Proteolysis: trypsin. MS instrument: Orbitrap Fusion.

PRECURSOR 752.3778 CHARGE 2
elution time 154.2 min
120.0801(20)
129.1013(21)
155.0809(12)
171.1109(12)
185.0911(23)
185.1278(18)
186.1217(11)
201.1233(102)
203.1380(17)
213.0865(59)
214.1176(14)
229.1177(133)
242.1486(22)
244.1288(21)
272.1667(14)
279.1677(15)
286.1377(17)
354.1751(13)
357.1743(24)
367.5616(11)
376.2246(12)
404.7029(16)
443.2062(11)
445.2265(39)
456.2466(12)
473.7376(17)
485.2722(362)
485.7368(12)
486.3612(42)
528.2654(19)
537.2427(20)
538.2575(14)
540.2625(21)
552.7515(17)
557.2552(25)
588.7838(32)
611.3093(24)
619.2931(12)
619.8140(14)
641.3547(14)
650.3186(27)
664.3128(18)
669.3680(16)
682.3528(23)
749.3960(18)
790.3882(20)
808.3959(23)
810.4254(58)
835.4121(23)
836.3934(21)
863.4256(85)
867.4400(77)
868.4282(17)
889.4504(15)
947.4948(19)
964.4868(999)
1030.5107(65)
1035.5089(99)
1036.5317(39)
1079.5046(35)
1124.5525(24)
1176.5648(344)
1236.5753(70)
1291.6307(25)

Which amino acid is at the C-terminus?
It is lysine (K).

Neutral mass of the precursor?
First m/z − 1.00728, then × 2: 1502.741 Da.

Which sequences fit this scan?
DLVPDPGGAAFYGPK, probability 0.99

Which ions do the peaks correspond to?
611.3093: y5 | 682.3528: y6 | 810.4254: y8 | 867.4400: y9 | 964.4868: y10 | 1079.5046: y11 | 1176.5648: y12 | 588.7838: y12(2+) | 229.1177: b2 | 540.2625: b5 | 129.1013: y1-H2O | 201.1233: a2 | 155.0809: int. PG | 185.0911: int. PD-CO | 213.0865: int. PD | 354.1751: int. PGGAA | 120.0801: imm(F)

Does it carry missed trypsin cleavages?
None.

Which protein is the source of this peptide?
Threonine--tRNA ligase (thrS, A0A0V8RQW8), residues 481 to 495.